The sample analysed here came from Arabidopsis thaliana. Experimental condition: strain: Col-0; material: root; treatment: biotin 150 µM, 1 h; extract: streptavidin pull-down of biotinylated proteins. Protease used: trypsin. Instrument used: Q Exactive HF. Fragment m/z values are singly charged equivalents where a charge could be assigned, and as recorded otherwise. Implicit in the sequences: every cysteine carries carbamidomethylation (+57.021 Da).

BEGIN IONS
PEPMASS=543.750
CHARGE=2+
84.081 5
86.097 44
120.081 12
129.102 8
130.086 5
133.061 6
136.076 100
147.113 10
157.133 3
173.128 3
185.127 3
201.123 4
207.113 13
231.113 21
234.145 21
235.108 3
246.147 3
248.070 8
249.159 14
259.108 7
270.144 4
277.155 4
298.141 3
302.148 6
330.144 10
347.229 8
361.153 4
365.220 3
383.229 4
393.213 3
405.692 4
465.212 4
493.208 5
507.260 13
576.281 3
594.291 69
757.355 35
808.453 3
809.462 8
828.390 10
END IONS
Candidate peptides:
1. [Gln->pyro-Glu]-QFAYSCISK: 0.99
Modifications: cyclisation to pyroglutamate on the N-terminus
Chemical formula: C49H71N11O15S
Theoretical neutral mass: 1085.4852 Da
Bond coverage: 7 of 8
Taxon: Arabidopsis thaliana
Observed mass: 1085.485 Da
Order not shown by the fragments: Q1-F2
Peak assignments:
K-NH3 immonium: 84.08
L/I immonium: 86.10
F immonium: 120.08
y1-H2O: 129.10
y1-NH3: 130.09
Y immonium: 136.08
y1: 147.11
IS-CO internal: 173.13
IS internal: 201.12
AY-CO internal: 207.11
a2: 231.11
y2: 234.15
AY internal: 235.11
SC internal: 248.07
b2: 259.11
a3: 302.15
b3: 330.14
y3: 347.23
SCI internal: 361.15
y7-H2O(2+): 405.69
a4: 465.21
b4: 493.21
y4: 507.26
y5-H2O: 576.28
y5: 594.29
y6: 757.36
y7: 828.39